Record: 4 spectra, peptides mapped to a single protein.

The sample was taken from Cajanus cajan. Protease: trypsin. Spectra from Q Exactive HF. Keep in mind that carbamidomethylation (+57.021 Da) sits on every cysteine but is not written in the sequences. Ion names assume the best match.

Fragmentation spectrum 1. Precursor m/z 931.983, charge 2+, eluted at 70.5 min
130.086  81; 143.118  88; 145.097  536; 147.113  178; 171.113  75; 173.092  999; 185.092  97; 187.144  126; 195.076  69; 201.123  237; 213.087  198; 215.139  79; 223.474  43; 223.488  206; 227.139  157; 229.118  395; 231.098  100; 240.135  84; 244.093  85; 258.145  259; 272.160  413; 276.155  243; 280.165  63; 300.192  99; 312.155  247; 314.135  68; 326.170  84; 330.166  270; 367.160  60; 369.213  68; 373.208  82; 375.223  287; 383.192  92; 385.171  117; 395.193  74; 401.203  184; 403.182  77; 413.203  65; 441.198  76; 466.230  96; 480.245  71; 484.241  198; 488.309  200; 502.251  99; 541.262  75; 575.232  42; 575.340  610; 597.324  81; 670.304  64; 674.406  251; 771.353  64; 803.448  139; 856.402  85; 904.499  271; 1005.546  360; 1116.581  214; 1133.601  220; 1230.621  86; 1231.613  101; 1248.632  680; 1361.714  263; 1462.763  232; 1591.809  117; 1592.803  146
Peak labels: {"173.092": "b2", "1248.632": "y11", "575.340": "y5", "145.097": "a2", "272.160": "b3", "229.118": "internal VE", "1005.546": "y9", "375.223": "y3", "904.499": "y8", "330.166": "internal VET", "1361.714": "y12", "258.145": "y2-H2O", "674.406": "y6", "312.155": "internal VET-H2O", "276.155": "y2", "201.123": "internal SL", "1462.763": "y13", "1133.601": "y10", "1116.581": "y10-NH3", "488.309": "y4", "213.087": "internal ET-H2O", "484.241": "b5-H2O", "401.203": "b4", "147.113": "y1", "1592.803": "y14+i", "803.448": "y7", "187.144": "internal TL-CO", "1591.809": "y14", "1231.613": "y11-NH3", "231.098": "internal ET", "502.251": "b5", "300.192": "internal VSL", "383.192": "b4-H2O", "143.118": "internal AV-CO", "1230.621": "y11-H2O", "244.093": "internal DQ", "373.208": "a4", "597.324": "b6-H2O", "130.086": "y1-NH3", "215.139": "internal TL", "171.113": "internal AV"}
Sequence: TAVETLDQTTEVSLVEK
Estimated confidence: confident

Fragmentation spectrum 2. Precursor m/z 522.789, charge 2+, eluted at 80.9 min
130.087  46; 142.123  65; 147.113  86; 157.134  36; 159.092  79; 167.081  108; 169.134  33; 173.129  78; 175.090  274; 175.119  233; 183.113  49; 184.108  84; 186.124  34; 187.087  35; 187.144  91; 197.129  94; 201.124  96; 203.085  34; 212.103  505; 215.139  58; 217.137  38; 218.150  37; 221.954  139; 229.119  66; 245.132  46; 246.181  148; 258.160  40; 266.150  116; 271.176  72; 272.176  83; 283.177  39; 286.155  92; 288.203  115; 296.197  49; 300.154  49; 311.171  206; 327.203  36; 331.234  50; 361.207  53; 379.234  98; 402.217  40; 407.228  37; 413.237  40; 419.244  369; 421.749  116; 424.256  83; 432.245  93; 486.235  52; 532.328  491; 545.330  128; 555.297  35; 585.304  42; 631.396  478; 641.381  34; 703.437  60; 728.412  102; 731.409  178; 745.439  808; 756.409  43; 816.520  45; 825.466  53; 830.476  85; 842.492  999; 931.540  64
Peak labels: {"842.492": "y7", "745.439": "y6", "212.103": "internal PN", "532.328": "y4", "631.396": "y5", "419.244": "y3", "175.090": "a2", "175.119": "y1", "311.171": "internal PNV", "421.749": "y7^2", "288.203": "y2", "728.412": "y6-NH3", "184.108": "internal PN-CO", "424.256": "internal PNVL", "271.176": "y2-NH3", "825.466": "y7-NH3", "245.132": "internal LM", "413.237": "y7-NH3^2", "402.217": "y3-NH3", "217.137": "internal LM-CO", "327.203": "internal NVL", "555.297": "internal PNVLM", "203.085": "b2"}
Sequence: AMPNVLMLR
Estimated confidence: confident

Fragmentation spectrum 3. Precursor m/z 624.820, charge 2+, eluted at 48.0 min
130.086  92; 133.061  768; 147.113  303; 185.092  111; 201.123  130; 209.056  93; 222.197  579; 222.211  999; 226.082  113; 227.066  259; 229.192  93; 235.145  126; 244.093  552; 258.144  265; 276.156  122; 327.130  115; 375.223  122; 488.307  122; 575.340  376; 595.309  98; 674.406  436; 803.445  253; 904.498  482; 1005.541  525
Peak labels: {"244.093": "b2", "1005.541": "y9", "904.498": "y8", "674.406": "y6", "575.340": "y5", "147.113": "y1", "258.144": "y2-H2O", "227.066": "b2-NH3", "803.445": "y7", "201.123": "internal SL", "276.156": "y2", "488.307": "y4", "375.223": "y3", "327.130": "b3-H2O", "226.082": "b2-H2O", "130.086": "y1-NH3"}
Sequence: DQTTEVSLVEK
Estimated confidence: confident

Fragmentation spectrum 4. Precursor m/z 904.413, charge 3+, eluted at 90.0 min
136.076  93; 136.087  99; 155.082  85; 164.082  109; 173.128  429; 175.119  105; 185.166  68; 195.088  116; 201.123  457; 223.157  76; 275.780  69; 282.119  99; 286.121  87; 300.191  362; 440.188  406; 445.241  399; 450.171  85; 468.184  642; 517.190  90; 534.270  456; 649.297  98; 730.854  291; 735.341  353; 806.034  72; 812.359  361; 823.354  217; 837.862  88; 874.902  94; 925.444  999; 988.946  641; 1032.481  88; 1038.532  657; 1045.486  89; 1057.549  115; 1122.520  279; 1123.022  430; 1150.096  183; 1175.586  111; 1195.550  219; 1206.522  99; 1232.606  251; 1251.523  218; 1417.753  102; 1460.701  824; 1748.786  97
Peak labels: {"925.444": "y7", "1460.701": "y12", "1038.532": "y8", "468.184": "b5", "988.946": "y17^2", "534.270": "y4", "1123.022": "y20^2+i", "440.188": "a5", "812.359": "y6", "735.341": "b8", "730.854": "y12^2", "1122.520": "y20^2", "1232.606": "y10", "1251.523": "b13", "195.088": "internal GH", "1175.586": "y9", "175.119": "y1", "282.119": "internal SGH", "649.297": "y5", "1748.786": "y15", "874.902": "y15^2", "136.076": "immonium Y", "517.190": "internal PMGCA", "1045.486": "y18^2", "286.121": "internal PMG", "450.171": "b5-H2O", "155.082": "internal PG"}
Sequence: AN[Deamidated]SGHPGLPMGCAPMGHILYDEVMR
Estimated confidence: probable

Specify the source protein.
transketolase (KK1_031309, A0A151RWZ7).

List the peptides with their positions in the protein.
TAVETLDQTTEVSLVEK (71-87), DQTTEVSLVEK (77-87), ANSGHPGLPMGCAPMGHILYDEVMR (103-127), AMPNVLMLR (566-574).

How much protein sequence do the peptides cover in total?
They cover 51 of 745 residues (7%).